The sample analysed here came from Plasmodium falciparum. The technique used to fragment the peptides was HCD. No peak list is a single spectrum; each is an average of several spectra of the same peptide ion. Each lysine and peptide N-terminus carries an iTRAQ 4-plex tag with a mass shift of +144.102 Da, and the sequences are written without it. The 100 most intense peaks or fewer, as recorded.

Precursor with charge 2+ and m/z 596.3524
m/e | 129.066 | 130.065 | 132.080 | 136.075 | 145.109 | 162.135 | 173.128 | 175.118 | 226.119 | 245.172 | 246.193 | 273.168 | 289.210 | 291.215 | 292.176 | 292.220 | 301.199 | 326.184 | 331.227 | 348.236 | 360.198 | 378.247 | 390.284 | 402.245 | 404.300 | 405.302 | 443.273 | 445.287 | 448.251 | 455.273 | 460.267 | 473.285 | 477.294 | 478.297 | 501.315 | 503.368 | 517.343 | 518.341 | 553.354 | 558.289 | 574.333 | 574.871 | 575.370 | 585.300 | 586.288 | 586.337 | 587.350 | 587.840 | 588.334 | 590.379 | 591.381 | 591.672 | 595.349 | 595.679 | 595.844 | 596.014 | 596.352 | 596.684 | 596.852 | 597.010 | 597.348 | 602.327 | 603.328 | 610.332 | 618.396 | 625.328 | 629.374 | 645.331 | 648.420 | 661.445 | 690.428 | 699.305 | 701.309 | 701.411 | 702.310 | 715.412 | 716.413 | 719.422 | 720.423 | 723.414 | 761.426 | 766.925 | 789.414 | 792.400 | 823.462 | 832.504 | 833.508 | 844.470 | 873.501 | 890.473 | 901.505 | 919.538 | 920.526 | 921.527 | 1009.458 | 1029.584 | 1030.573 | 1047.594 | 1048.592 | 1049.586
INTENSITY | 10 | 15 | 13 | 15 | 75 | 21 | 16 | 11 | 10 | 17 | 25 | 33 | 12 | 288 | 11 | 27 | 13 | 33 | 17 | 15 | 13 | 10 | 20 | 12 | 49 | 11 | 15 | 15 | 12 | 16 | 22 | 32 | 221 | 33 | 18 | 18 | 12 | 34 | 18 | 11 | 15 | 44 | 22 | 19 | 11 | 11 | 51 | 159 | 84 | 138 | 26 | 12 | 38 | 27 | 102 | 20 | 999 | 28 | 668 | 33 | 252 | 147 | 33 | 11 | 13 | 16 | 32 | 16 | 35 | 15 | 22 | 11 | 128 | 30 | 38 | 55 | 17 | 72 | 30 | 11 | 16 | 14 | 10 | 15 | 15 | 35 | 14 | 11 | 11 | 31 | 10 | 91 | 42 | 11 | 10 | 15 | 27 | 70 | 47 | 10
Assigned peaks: 596.352 [precursor 2+], 596.852 [precursor 2+ isotope], 291.215 [y1], 597.348 [precursor 2+ 2nd isotope], 477.294 [y2], 587.840 [precursor-NH3 2+], 602.327 [b4], 590.379 [y3], 919.538 [y6], 588.334 [precursor-NH3 2+ isotope], 145.109 [tag ion], 719.422 [y4], 715.412 [b5], 587.350 [precursor-H2O 2+], 832.504 [y5], 273.168 [b1], 603.328 [b4 isotope], 478.297 [y2 isotope], 473.285 [b3], 701.411 [y4-H2O], 720.423 [y4 isotope], 292.220 [y1 isotope], 591.381 [y3 isotope], 585.300 [b4-NH3], 245.172 [a1], 716.413 [b5 isotope], 455.273 [b3-H2O], 445.287 [a3], 574.333 [a4], 833.508 [y5 isotope], 360.198 [b2]
Sequences that fit:
#1 QSIELWK, 0.99
Modifications: only the fixed ones; Chemical formula: C50[13C]6H90N12[15N]2O14; Explained intensity: 70%; Bonds covered: 6 of 6; Order taken from the database: none